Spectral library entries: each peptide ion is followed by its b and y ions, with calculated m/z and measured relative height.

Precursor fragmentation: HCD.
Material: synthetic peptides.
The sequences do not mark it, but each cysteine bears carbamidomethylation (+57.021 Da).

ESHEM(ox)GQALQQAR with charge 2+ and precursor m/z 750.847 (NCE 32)
(642.809, 100) = y11++
(871.474, 99) = y8
(354.141, 49) = b3
(1018.510, 46) = y9
(483.183, 43) = b4
(1147.552, 42) = y10
(502.273, 36) = y4
(615.357, 34) = y5
(374.215, 23) = y3
(175.119, 20) = y1
(814.453, 20) = y7
(246.156, 17) = y2
(630.219, 15) = b5
(886.336, 9) = b8
(815.299, 9) = b7
(999.420, 8) = b9
(687.240, 5) = b6
(1127.479, 5) = b10
(1255.537, 2) = b11
(1326.574, 2) = b12

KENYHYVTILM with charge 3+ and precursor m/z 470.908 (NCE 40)
(150.058, 100) = y1
(672.310, 61) = b5
(418.190, 41) = b6++
(336.659, 33) = b5++
(835.373, 16) = b6
(467.725, 14) = b7++
(263.142, 14) = y2
(535.251, 6) = b4
(1035.489, 6) = b8
(934.442, 5) = b7
(258.145, 3) = b2
(372.188, 1) = b3
(1148.573, 1) = b9

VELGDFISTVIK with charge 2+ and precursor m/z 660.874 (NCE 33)
(229.118, 100) = b2
(979.546, 58) = y9
(1092.630, 55) = y10
(547.345, 29) = y5
(807.497, 17) = y7
(922.524, 14) = y8
(260.197, 10) = y2
(147.113, 10) = y1
(460.313, 8) = y4
(342.202, 7) = b3
(1221.672, 6) = y11
(359.265, 5) = y3

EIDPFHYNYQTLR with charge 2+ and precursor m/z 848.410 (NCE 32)
(957.479, 100) = y7
(669.833, 90) = y10++
(547.773, 78) = y8++
(1094.538, 50) = y8
(794.416, 45) = y6
(1338.659, 29) = y10
(727.347, 28) = y11++
(175.119, 21) = y1
(621.307, 16) = y9++
(1241.606, 14) = y9
(680.373, 12) = y5
(1453.686, 8) = y11
(517.309, 7) = y4
(389.251, 6) = y3
(739.341, 5) = b6
(902.404, 3) = b7
(288.203, 3) = y2
(243.134, 3) = b2
(358.161, 3) = b3
(783.889, 3) = y12++
(455.214, 2) = b4
(602.282, 2) = b5

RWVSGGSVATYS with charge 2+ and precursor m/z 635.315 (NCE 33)
(900.469, 100) = b9
(1001.516, 99) = b10
(730.363, 99) = b7
(829.432, 93) = b8
(269.113, 85) = y2
(501.262, 18) = b10++
(442.256, 17) = b3
(643.331, 16) = b6
(365.685, 13) = b7++
(450.738, 12) = b9++
(370.161, 8) = y3
(529.288, 8) = b4
(106.050, 5) = y1
(586.310, 4) = b5

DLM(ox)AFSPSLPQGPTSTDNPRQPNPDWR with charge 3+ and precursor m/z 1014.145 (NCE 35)
(361.198, 100) = y2
(376.154, 43) = b3
(1031.988, 20) = y18++
(447.191, 17) = b4
(1180.573, 16) = y21++
(784.374, 12) = y6
(1224.089, 11) = y22++
(175.119, 10) = y1
(919.432, 10) = y16++
(640.318, 8) = y10++
(1279.629, 7) = y10
(229.118, 7) = b2
(573.278, 4) = y4
(594.259, 4) = b5
(912.432, 3) = y7
(1333.141, 3) = y24++
(1297.623, 3) = y23++
(681.291, 3) = b6
(748.355, 2) = y12++
(687.321, 1) = y5
(983.462, 1) = y17++
(1088.530, 1) = y19++
(1132.046, 1) = y20++
(890.922, 1) = y15++
(583.297, 1) = y9++
(287.143, 1) = y4++

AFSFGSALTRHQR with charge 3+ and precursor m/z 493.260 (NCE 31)
(630.334, 100) = y11++
(513.284, 28) = y9++
(586.818, 22) = y10++
(219.113, 10) = b2
(175.119, 6) = y1
(484.773, 6) = y8++
(703.868, 5) = y12++
(440.236, 2) = y3
(306.145, 2) = b3
(405.738, 1) = y6++
(303.178, 1) = y2
(441.257, 1) = y7++

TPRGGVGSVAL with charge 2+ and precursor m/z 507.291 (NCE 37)
(712.374, 100) = b8
(203.139, 48) = y2
(132.102, 45) = y1
(811.442, 44) = b9
(882.479, 17) = b10
(625.342, 15) = b7
(568.320, 8) = b6
(356.690, 6) = b8++
(355.209, 3) = b3
(469.252, 2) = b5
(406.225, 1) = b9++
(284.664, 1) = b6++
(199.108, 1) = b2
(302.207, 1) = y3
(815.473, 1) = y9
(412.230, 1) = b4
(441.743, 1) = b10++

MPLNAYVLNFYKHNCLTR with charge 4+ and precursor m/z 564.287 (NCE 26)
(676.830, 100) = y10++
(708.367, 93) = y17+++
(733.372, 60) = y11++
(619.809, 41) = y9++
(789.396, 40) = b7
(546.274, 35) = y8++
(690.328, 34) = b6
(489.250, 23) = y11+++
(527.265, 21) = b5
(782.906, 20) = y12++
(956.978, 16) = y15++
(676.016, 16) = y16+++
(864.438, 15) = y13++
(800.383, 12) = y6
(638.321, 9) = y15+++
(451.556, 9) = y10+++
(549.281, 8) = y4
(464.743, 7) = y7++
(902.480, 7) = b8
(600.307, 7) = y14+++
(342.185, 6) = b3
(899.956, 6) = y14++
(663.324, 6) = y5
(175.119, 6) = y1
(413.541, 6) = y9+++
(928.478, 6) = y7
(400.695, 6) = y6++
(332.166, 5) = y5++
(1013.520, 5) = y16++
(531.275, 5) = b13+++
(389.251, 4) = y3
(1016.523, 4) = b9
(229.101, 4) = b2
(456.228, 2) = b4
(522.273, 2) = y12+++
(622.632, 2) = b15+++
(576.628, 2) = y13+++
(276.167, 2) = y2

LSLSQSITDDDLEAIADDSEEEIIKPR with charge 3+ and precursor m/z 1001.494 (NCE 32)
(1401.680, 100) = y25++
(1401.686, 100) = y12
(272.172, 85) = y2
(400.267, 71) = y3
(201.123, 66) = b2
(1137.535, 47) = y20++
(1100.595, 43) = y9
(1330.649, 42) = y11
(1514.770, 37) = y13
(1237.593, 35) = y22++
(513.351, 35) = y4
(1215.622, 30) = y10
(1585.807, 26) = y14
(626.435, 24) = y5
(884.520, 23) = y7
(1194.077, 18) = y21++
(755.477, 17) = y6
(1345.138, 15) = y24++
(1714.849, 14) = y15
(1013.563, 14) = y8
(1029.497, 12) = y18++
(1087.011, 11) = y19++
(175.119, 10) = y1
(1175.543, 10) = b11
(701.346, 8) = y12++
(401.239, 8) = b4
(971.984, 8) = y17++
(793.407, 8) = y14++
(529.298, 7) = b5
(1288.627, 5) = b12
(857.928, 5) = y15++
(616.330, 5) = b6
(914.470, 5) = y16++
(314.207, 5) = b3
(608.314, 4) = y10++

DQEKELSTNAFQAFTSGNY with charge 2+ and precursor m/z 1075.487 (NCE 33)
(244.093, 100) = b2
(630.273, 91) = b5
(743.357, 89) = b6
(296.124, 88) = y2
(373.135, 79) = b3
(541.225, 66) = y5
(558.762, 58) = b10++
(440.178, 52) = y4
(353.146, 41) = y3
(688.294, 40) = y6
(731.844, 37) = b13++
(501.230, 31) = b4
(182.081, 27) = y1
(1116.517, 25) = b10
(830.389, 22) = b7
(632.296, 18) = b11++
(759.331, 15) = y7
(696.326, 14) = b12++
(1045.480, 13) = b9
(931.437, 11) = b8
(1263.585, 8) = b11
(887.389, 8) = y8
(899.418, 3) = b16++
(1034.458, 3) = y9
(805.378, 3) = b14++
(855.902, 2) = b15++

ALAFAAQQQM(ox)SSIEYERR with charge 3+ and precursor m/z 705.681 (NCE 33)
(185.128, 100) = b2
(821.386, 73) = y13++
(856.905, 70) = y14++
(256.166, 64) = b3
(965.957, 62) = y16++
(930.439, 57) = y15++
(785.868, 27) = y12++
(175.119, 24) = y1
(331.220, 23) = y2
(721.838, 23) = y11++
(520.262, 15) = y8++
(657.809, 8) = y10++
(1022.499, 6) = y17++
(403.234, 6) = b4
(623.326, 5) = y4
(593.780, 5) = y9++

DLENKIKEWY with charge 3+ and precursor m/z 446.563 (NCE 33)
(182.081, 100) = y1
(229.118, 30) = b2
(625.298, 20) = y4
(555.285, 16) = y8++
(368.160, 12) = y2
(490.764, 12) = y7++
(433.742, 11) = y6++
(738.382, 9) = y5
(611.827, 6) = y9++
(866.477, 5) = y6
(713.383, 5) = b6
(358.161, 4) = b3
(485.764, 4) = b8++
(970.520, 2) = b8
(600.299, 2) = b5
(841.478, 1) = b7
(980.520, 1) = y7
(578.803, 1) = b9++

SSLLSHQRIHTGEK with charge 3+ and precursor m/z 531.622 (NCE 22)
(653.355, 100) = y11++
(596.813, 95) = y10++
(709.897, 75) = y12++
(723.876, 25) = b13++
(175.071, 24) = b2
(288.155, 21) = b3
(553.297, 18) = y9++
(753.389, 15) = b7
(753.413, 15) = y13++
(484.767, 15) = y8++
(147.113, 11) = y1
(401.239, 7) = b4
(580.320, 7) = b10++
(625.330, 6) = b6
(434.225, 5) = y4